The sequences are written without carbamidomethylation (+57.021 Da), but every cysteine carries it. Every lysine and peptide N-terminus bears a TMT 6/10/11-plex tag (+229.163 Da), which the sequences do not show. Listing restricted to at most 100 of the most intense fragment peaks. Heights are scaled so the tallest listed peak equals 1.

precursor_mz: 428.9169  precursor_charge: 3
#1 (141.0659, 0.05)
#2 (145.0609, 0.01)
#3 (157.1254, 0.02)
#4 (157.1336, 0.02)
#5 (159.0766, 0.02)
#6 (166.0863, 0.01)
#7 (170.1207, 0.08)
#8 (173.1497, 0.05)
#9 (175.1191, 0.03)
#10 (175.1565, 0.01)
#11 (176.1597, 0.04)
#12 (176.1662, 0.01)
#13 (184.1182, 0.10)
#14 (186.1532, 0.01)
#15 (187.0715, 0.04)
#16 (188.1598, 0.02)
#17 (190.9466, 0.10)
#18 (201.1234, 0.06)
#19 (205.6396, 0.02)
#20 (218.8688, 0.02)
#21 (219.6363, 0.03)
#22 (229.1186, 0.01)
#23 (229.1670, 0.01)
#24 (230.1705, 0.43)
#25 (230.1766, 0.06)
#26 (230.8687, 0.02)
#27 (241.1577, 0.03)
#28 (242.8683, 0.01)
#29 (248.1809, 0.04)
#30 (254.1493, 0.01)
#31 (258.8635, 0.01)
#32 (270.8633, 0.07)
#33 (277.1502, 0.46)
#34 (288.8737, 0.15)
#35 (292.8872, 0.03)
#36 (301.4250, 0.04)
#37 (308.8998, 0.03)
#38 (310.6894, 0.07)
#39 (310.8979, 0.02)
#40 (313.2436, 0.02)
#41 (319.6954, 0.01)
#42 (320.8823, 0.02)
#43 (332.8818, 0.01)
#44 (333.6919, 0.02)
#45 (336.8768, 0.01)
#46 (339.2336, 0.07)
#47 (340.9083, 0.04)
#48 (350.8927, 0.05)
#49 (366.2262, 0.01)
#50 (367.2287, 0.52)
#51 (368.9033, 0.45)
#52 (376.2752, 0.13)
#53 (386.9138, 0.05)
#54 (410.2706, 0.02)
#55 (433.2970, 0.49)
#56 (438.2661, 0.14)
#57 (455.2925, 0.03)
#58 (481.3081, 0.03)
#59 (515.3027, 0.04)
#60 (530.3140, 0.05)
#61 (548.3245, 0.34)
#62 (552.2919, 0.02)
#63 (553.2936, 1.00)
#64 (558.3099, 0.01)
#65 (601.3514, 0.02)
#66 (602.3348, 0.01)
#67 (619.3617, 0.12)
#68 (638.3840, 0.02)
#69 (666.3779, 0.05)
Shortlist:
1. HADLAN[Deamidated]GK (confidence 99%)
Modified residues: deamidation on N6
Calculated monoisotopic mass: 1283.7239 Da
Explained intensity: 69%
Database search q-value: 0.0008
Protein: Laminin subunit alpha-1 (Lama1, P19137)
Taxon: Mus musculus
Measured neutral mass: 1283.729 Da
Annotated peaks:
376.2752  y1
433.2970  y2
548.3245  y3
619.3617  y4
367.2287  b1
184.1182  b1^2
438.2661  b2
219.6363  b2^2
553.2936  b3
277.1502  b3^2
666.3779  b4
333.6919  b4^2
530.3140  y3-H2O
601.3514  y4-H2O
602.3348  y4-NH3
339.2336  a1
410.2706  a2
638.3840  a4
159.0766  internal AD-CO
187.0715  internal AD
201.1234  internal DL-CO
229.1186  internal DL
230.1705  whole tag

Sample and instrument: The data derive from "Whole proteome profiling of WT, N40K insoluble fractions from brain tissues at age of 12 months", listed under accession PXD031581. The sample was taken from Mus musculus. Recorded for this sample: run type: fraction series; material: hippocampus; time: 12 months of age; extract: RIPA-insoluble fraction (8 M urea, 2% SDS); tmt mix: wild type and N40K transgenic; fraction: 32. Digestion was done with trypsin. Setup: Q Exactive HF, HCD.